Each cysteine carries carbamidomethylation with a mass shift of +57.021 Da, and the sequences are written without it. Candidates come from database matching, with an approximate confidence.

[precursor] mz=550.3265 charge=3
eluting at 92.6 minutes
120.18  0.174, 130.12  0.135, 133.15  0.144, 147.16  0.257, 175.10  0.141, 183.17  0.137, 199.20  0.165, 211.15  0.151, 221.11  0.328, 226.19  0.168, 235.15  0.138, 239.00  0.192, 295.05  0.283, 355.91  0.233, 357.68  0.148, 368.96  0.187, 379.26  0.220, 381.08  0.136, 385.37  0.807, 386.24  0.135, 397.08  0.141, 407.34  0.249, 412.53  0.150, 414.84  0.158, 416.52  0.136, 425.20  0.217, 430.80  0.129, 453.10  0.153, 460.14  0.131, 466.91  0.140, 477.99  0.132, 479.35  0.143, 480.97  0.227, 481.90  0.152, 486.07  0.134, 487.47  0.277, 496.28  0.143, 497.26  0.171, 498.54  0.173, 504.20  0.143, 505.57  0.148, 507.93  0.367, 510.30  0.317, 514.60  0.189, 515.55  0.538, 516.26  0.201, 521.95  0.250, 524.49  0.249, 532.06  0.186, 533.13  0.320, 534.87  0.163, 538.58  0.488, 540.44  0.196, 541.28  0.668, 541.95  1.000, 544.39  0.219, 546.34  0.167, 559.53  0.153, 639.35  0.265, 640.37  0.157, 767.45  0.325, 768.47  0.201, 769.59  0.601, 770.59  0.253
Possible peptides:
1. DPQGAAVAGLPLTLVVK (good)
PTMs: none | Chemical formula: C75H129N19O22 | Matched intensity: 19% | Bonds covered: 5 of 16 | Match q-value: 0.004 | Source protein: Alpha-2-macroglobulin family protein (KEC54_08140, A0AAX3WL24) | Position in protein: 564-580 | Taxon: Methylorubrum extorquens | Measured neutral mass: 1647.958 Da
Fragment ions: 147.16 = y1, 355.91 = b8(2+), 385.37 = y7(2+), 559.53 = y5, 639.35 = b7, 767.45 = b9 or y16(2+), 769.59 = y7, 770.59 = y7 iso1

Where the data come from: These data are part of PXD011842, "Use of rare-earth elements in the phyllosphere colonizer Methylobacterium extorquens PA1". The sample was taken from Methylorubrum extorquens PA1. Recorded for this sample: strain: PA1; material: bacterial cells; setting: in planta (Arabidopsis thaliana phyllosphere). The digesting enzyme was trypsin. For these measurements the instrument was Orbitrap Fusion and fragmentation was done by HCD. Fragments were measured at unit resolution, so match them within 0.5 m/z.